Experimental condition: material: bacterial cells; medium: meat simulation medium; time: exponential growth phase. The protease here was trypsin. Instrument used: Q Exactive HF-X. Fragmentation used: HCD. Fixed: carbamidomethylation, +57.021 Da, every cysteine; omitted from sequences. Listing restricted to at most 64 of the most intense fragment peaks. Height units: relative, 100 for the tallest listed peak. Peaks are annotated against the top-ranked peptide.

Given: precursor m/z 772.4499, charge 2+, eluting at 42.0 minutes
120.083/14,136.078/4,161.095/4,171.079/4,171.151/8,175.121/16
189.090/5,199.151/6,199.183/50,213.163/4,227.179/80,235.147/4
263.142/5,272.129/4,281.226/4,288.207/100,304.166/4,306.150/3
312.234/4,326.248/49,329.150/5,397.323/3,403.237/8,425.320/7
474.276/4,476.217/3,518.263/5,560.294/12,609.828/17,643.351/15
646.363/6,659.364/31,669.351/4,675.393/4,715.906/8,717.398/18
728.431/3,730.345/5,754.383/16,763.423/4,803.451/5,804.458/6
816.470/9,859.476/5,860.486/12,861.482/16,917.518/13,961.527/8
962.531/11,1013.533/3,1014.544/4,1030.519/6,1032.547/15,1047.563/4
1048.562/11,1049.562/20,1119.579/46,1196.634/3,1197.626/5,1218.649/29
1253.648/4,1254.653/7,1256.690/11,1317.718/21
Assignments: 175.12 y1 | 288.21 y2 | 403.24 y3 | 518.26 y4 | 646.36 y5 | 717.40 y6 | 816.47 y7 | 917.52 y8 | 1032.55 y9 | 1119.58 y10 | 560.29 y10++ | 1218.65 y11 | 609.83 y11++ | 1317.72 y12 | 659.36 y12++ | 715.91 y13++ | 227.18 b2 | 326.25 b3 | 425.32 b4 | 728.43 b7 | 1256.69 b12 | 1014.54 y9-H2O | 199.18 a2 | 397.32 a4 | 213.16 IV internal | 312.23 IVV internal
Top candidate: IIVVSDTVAKDDLR (prob. 99%)
Formula: C67H118N18O23
Theoretical neutral mass: 1542.8617 Da
Error: +15.2 ppm
Bond coverage: 13 of 13
Neutral mass: 1542.885 Da
Order taken from the database: none